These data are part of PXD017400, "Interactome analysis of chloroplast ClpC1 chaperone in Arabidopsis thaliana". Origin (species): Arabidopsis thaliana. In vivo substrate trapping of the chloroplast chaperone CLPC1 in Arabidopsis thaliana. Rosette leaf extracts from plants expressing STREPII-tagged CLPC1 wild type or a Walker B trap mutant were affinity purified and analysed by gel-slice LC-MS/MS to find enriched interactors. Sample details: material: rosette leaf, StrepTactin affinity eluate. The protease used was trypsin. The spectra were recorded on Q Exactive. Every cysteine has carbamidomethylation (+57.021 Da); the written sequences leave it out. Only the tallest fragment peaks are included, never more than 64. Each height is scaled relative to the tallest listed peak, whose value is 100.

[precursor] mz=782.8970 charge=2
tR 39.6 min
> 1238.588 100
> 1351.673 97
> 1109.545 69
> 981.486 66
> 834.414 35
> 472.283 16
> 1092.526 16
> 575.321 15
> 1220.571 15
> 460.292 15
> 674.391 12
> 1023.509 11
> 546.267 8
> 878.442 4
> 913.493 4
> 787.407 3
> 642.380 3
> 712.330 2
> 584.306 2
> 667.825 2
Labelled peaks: 460.29 is y4, 575.32 is y5 +D, 674.39 is y6 +V, 834.41 is y7 +C, 981.49 is y8 +F, 1109.55 is y9 +Q, 1238.59 is y10 +E, 1351.67 is y11 +L, 584.31 is b5, 1092.53 is y9-NH3, 546.27 is y9-H2O(2+), 1220.57 is y10-H2O, 667.83 is y11-NH3(2+)
Leading candidate: NVLEQFCVDLTAR (prob. 99%)
Mods: only the fixed ones
Elemental formula: C67H109N19O22S
Monoisotopic mass: 1563.7715 Da
Precursor error: +5.1 ppm
Share of listed intensity explained: 91%
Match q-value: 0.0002
Neutral mass: 1563.779 Da
Residues the ladder does not order: N1-V2, L10-R13